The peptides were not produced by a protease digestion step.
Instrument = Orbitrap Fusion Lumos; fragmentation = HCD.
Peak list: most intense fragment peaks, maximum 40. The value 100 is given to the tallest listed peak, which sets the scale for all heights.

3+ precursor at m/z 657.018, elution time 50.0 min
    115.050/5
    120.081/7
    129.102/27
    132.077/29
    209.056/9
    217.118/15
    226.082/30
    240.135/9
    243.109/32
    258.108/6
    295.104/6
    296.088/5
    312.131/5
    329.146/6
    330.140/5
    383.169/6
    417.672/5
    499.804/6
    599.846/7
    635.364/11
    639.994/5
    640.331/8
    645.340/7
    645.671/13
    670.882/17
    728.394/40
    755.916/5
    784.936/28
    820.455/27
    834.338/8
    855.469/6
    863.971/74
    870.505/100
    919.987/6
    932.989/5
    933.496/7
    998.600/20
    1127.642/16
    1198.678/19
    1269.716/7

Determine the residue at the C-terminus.
Threonine, written T.

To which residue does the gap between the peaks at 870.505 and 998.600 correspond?
The step is 128.095; lysine (K) has residue mass 128.095 and matches it.

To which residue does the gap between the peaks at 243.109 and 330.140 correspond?
The gap equals 87.031 and corresponds to serine (S), which has a residue mass of 87.032.

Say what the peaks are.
{"y2": 217.118, "y8": 870.505, "y9": 998.600, "y9++": 499.804, "y10": 1127.642, "y11": 1198.678, "y11++": 599.846, "y12": 1269.716, "y12++": 635.364, "y13++": 670.882, "y14++": 728.394, "y15++": 784.936, "y16++": 820.455, "y17++": 863.971, "b2": 243.109, "b3": 330.140, "b2-NH3": 226.082, "b3-H2O": 312.131, "b4-H2O": 383.169, "int DAA": 258.108, "int DAAA": 329.146}

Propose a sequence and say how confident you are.
NQSAIDAAAEKPSVRLTPT
Certainty: 99%

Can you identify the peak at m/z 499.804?
You are looking at y9++ at m/z 499.804, which corresponds to the last 9 residues (KPSVRLTPT), charge 2+.